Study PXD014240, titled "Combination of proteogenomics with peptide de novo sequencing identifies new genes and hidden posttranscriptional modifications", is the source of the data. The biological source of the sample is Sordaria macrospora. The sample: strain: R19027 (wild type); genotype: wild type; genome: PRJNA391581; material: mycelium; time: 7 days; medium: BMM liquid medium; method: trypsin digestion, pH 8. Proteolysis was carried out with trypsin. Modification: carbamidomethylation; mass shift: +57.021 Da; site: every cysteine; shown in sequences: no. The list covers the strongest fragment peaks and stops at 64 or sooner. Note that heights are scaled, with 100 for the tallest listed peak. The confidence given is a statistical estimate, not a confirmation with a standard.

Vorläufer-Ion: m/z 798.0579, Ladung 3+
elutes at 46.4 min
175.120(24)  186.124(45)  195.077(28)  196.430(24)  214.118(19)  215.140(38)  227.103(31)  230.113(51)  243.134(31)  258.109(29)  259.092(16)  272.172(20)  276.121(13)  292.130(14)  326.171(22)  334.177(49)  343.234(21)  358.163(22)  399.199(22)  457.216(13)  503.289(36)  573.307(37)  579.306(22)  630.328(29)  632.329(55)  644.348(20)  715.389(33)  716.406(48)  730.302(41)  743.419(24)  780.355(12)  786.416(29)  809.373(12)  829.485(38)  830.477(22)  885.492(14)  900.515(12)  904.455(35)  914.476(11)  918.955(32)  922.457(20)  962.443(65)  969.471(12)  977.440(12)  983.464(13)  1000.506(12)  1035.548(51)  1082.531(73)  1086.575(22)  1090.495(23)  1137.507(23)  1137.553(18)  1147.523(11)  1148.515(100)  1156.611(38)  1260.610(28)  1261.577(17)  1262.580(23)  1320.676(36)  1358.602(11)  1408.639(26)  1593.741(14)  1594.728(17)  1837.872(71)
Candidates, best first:
  (-17.03)-QHQQFQASQAAQAAQAAAAAQQR (90%)
Elemental formula: C99H154N36O34
Source protein: Signal recognition particle SEC65 subunit (SMACR_07227, A0A8S8ZT22)
Fragment annotation: 175.12 [y1+ +R] | 573.31 [y5+] | 644.35 [y6+ +A] | 715.39 [y7+ +A] | 786.42 [y8+ +A] | 914.48 [y9+ +Q] | 780.36 [b6+] | 1137.51 [b10+]